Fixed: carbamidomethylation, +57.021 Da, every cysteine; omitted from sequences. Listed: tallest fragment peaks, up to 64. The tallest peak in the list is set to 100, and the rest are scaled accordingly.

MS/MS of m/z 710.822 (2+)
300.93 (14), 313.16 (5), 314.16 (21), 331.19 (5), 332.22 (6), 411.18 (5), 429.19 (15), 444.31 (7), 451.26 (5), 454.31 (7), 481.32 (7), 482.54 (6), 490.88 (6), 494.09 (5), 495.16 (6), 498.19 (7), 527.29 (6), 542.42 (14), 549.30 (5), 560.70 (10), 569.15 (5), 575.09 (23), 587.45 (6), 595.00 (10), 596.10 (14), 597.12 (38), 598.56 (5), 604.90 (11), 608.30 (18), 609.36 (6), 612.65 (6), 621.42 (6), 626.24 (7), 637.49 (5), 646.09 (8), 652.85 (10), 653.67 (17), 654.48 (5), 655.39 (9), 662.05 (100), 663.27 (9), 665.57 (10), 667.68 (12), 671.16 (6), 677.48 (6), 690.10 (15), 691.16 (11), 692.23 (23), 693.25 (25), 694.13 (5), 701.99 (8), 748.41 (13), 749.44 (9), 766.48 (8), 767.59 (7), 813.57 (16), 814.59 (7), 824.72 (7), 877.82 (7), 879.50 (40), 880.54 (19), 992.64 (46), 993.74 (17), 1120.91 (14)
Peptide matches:
  DEHILSALLQS[+79.9663]D (prob. 0.99)
Chemical formula: C57H94N15O25P; Share of listed intensity explained: 50%; Backbone bonds with an ion: 7 of 11; Order taken from the database: E2-I4, S6-A7, S11-D12
Ions assigned: y2 (300.93) | y3-H3PO4 (331.19) | y3-H2O (411.18) | y3 (429.19) | y4-H3PO4 (444.31) | b4 (495.16) | y4 (542.42) | b5 (608.30) | b5 iso1 (609.36) | y11(2+) (653.67) | y5 (655.39) | p-H3PO4(2+) (662.05) | b6-H2O (677.48) | p-H2O(2+) (701.99) | b7-H2O (748.41) | b7 (766.48) | y7 (813.57) | y7 iso1 (814.59) | b8 (879.50) | b8 iso1 (880.54) | b9 (992.64) | b9 iso1 (993.74) | b10 (1120.91)

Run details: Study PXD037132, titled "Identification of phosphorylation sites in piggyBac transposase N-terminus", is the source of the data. Organism: Homo sapiens. The study examines the nonconserved N-terminus of the piggyBac transposase and its predicted casein kinase phosphorylation sites in relation to transposition. Purified full-length transposase was analysed by LC-MS/MS to identify phosphorylation sites. Recorded for this sample: material: purified piggyBac transposase (excised gel band); extract: in-gel AspN digest. Tandem mass spectra were obtained on LTQ Orbitrap Velos. Fragments were measured at unit resolution, so match them within 0.5 m/z.